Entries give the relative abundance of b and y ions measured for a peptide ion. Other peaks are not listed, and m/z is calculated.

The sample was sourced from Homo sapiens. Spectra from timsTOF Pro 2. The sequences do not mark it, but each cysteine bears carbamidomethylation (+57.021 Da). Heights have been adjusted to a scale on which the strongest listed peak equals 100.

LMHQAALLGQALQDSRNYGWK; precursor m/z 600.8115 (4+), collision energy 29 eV
382.191|39% [b3];383.207|12% [b7++];390.214|34% [y3]
439.749|46% [b8++];455.730|40% [y7++];468.260|44% [b9++]
510.249|44% [b4];567.808|20% [b11++];577.273|39% [y9++]
581.286|59% [b5];633.815|65% [y10++];652.324|38% [b6]
669.333|69% [y11++];733.363|33% [y12++];761.873|100% [y13++]
765.408|82% [b7];789.409|45% [b15++];818.416|53% [y14++]
823.421|17% [y6];874.958|39% [y15++];878.492|16% [b8]
910.453|21% [y7];910.476|29% [y16++];935.513|23% [b9]
1025.480|21% [y8];1063.572|17% [b10];1153.538|9% [y9]
1266.623|17% [y10];1337.660|12% [y11]

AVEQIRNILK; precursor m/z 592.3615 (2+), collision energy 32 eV
260.197|67% [y2];428.214|54% [b4];487.324|58% [y4]
643.425|64% [y5];697.399|59% [b6];756.509|47% [y6]
811.442|57% [b7];884.568|50% [y7];924.526|100% [b8]
1013.610|98% [y8];1037.610|73% [b9]

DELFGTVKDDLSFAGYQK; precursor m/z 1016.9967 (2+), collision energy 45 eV
358.161|86% [b3];438.235|100% [y3];495.256|57% [y4]
505.229|87% [b4];566.293|25% [y5];663.298|99% [b6]
762.367|81% [b7];800.394|64% [y7];1005.489|71% [b9]
1120.516|46% [b10];1233.600|23% [b11];1271.627|84% [y11]
1467.700|65% [b13];1538.737|49% [b14]

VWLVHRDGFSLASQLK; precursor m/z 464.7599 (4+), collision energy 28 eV
286.155|91% [b2];399.239|100% [b3];475.287|69% [y4]
482.262|61% [b8++];498.307|59% [b4];546.325|63% [y5]
599.312|75% [b10++];611.333|83% [y11++];659.409|61% [y6]
679.862|32% [y12++];729.397|52% [y13++];963.516|63% [b8]
1197.616|19% [b10]

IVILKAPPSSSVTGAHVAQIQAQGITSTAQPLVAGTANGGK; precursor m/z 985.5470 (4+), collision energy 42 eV
492.777|76% [y11++];556.807|41% [y12++];604.305|49% [y7]
638.460|52% [b6];675.342|32% [y8];774.410|39% [y9]
793.431|27% [y17++];984.547|100% [y11];985.519|33% [y21++]
985.575|27% [b20++];1049.605|48% [b21++];1085.123|58% [b22++]
1112.606|40% [y12];1183.643|11% [y13];1234.205|12% [b25++]
1284.691|20% [y14];1284.729|64% [b26++];1472.770|34% [y16]
1657.964|16% [b17]

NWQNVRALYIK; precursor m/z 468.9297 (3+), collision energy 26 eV
429.188|45% [b3];431.779|47% [y7++];488.801|7% [y8++]
552.830|100% [y9++];607.381|19% [y5];629.838|22% [b10++]
645.870|31% [y10++];763.482|28% [y6];982.522|23% [b8]
1145.585|29% [b9]

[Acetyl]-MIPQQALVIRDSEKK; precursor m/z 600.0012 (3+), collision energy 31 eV
438.251|86% [y7++];643.875|54% [y11++];697.877|59% [b12++]
762.410|52% [y6];824.433|31% [b7];875.495|86% [y7]
923.502|6% [b8];974.563|100% [y8]

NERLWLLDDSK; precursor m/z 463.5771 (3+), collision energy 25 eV
349.172|81% [y3];400.194|50% [b3];464.199|94% [y4]
513.278|57% [b4];577.283|100% [y5];578.293|65% [b9++]
690.367|31% [y6];699.357|31% [b5];812.441|43% [b6]
876.446|60% [y7]